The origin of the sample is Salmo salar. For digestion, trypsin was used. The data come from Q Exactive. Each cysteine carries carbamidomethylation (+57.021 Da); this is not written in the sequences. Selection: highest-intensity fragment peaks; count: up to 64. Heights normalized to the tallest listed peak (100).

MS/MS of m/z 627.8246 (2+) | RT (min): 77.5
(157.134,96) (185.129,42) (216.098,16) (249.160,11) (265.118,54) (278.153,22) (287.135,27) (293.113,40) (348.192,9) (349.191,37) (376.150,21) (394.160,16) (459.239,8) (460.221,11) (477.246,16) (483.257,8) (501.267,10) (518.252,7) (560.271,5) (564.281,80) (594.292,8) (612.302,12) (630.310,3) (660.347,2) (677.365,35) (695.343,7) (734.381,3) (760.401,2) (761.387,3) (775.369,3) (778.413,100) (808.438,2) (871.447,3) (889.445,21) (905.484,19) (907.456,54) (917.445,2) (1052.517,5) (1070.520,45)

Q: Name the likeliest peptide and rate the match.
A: ALYETISQAMK
Estimated probability: 0.99

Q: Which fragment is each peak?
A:
a2 157.13
y5 564.28
y8 907.46
internal YE-28 265.12
y9 1070.52
b2 185.13
internal YE 293.11
y3 349.19
y6 677.37
internal SQA 287.14
y2 278.15
internal YET-18 376.15
internal YET 394.16
y4 477.25
internal SQ 216.10
y4-17 460.22
b3 348.19
y4-18 459.24
b5-18 560.27
y9-18 1052.52
y7-17 761.39

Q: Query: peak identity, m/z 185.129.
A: The peak at m/z 185.129 is assigned to b2, which represents the first 2 residues (AL), charge 1+.

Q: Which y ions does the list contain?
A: y2, y3, y4, y5, y6, y8 and y9.